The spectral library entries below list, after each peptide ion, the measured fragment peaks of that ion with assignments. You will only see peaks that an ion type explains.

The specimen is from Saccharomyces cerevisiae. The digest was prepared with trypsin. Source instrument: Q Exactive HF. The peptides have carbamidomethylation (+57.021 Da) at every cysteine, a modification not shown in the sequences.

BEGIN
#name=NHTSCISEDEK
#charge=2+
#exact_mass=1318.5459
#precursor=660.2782
mz,rel_int,Annotation
102.06,59,imm(E)
110.07,487,imm(H)
129.10,367,y1-H2O
133.04,65,imm(C(cam))
147.11,321,y1
217.08,79,int SE
224.11,68,a2
235.08,897,b2-NH3
239.11,58,int HT
248.07,59,int SC
252.11,999,b2
258.14,486,y2-H2O
276.15,203,y2
332.11,73,int SED
336.13,252,b3-NH3
391.18,85,y3
607.26,224,y5
967.40,184,y8
1068.45,72,y9
END
Match confidence: very high

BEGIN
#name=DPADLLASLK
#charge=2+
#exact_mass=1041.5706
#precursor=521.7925
mz,rel_int,Annotation
86.10,999,imm(L/I)
129.10,182,y1-H2O
147.11,127,y1
173.13,92,int SL-CO
185.09,324,a2
201.12,70,int SL
213.09,106,b2
260.20,90,y2
284.12,98,b3
347.23,81,y3
418.27,102,y4
531.35,57,y5
END
Match confidence: very high

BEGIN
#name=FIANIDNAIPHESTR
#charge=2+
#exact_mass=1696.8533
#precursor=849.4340
mz,rel_int,Annotation
120.08,272,imm(F)
175.12,100,y1
183.15,79,int IP-CO
186.09,190,int AN
200.14,37,int NI-CO
211.14,24,int IP
228.13,34,int NI
233.16,436,a2
261.16,244,b2
299.17,124,int IAN
332.20,45,b3
363.20,131,y3
396.22,35,int NAIP
429.21,33,b4-NH3
492.24,45,y4
629.30,39,y5
709.33,139,y6-NH3
726.35,999,y6
839.44,133,y7
910.47,118,y8
1024.52,253,y9
1122.52,58,y10-NH3
1139.54,292,y10
1252.63,38,y11
1366.68,38,y12
1437.71,32,y13
1438.70,33,y13 iso1
END
Match confidence: very high

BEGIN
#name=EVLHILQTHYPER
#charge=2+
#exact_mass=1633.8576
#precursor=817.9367
mz,rel_int,Annotation
136.08,137,imm(Y)
175.12,457,y1
201.12,465,a2
364.24,67,int LHI
384.19,89,y3-NH3
401.21,266,y3
451.27,320,a4
459.26,552,b8-NH3^2+
479.26,360,b4
547.25,59,y4-NH3
564.28,134,y4
802.38,102,y6
930.44,307,y7
1043.53,999,y8
1156.60,567,y9
1293.67,87,y10
END
Match confidence: very high

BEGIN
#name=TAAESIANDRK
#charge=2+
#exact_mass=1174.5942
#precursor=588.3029
mz,rel_int,Annotation
86.10,409,imm(L/I)
129.10,127,y1-H2O
145.10,879,a2
173.09,999,b2
201.09,196,int AE
244.13,229,b3
303.21,369,y2
603.32,559,y5
716.41,116,y6
803.43,540,y7
932.48,158,y8
1003.52,160,y9
END
Match confidence: very high